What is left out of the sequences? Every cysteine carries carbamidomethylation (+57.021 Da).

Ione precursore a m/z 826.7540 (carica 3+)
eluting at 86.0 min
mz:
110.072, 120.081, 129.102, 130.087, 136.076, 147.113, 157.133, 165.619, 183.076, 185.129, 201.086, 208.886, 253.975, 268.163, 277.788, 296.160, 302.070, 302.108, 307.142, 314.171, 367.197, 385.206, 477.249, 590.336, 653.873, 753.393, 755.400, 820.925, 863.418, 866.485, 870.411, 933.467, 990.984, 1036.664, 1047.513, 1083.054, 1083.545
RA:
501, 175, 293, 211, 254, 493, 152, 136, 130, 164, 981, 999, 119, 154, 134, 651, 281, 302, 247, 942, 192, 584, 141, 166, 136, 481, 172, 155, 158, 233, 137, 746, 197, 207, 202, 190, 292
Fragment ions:
147.113: y1
307.142: y2
477.249: y4
590.336: y5
753.393: y6
866.485: y7
933.467: y16 2+
990.984: y17 2+
1047.513: y18 2+
1083.054: y19 2+
201.086: b2
314.171: b3
385.206: b4
863.418: b16 2+
129.102: y1-H2O
130.087: y1-NH3
183.076: b2-H2O
296.160: b3-H2O
367.197: b4-H2O
157.133: int. AI-CO
185.129: int. AI
110.072: immonium H
136.076: immonium Y
Call: EAIALDPEHTANNVHLYLGLCK, 99%
Modifications: only the fixed ones
Theoretical neutral mass: 2477.2373 Da
Error: +1.2 ppm
Share of listed intensity explained: 71%
Backbone bonds with an ion: 11 of 21
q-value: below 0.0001
Measured neutral mass: 2477.240 Da
Order not fixed by the main ion series: E1-A2, P7-H15, G19-L20

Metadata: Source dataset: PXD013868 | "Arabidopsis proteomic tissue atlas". Material from Arabidopsis thaliana was analysed. Proteolysis was carried out with trypsin. These are HCD spectra acquired on Q Exactive HF.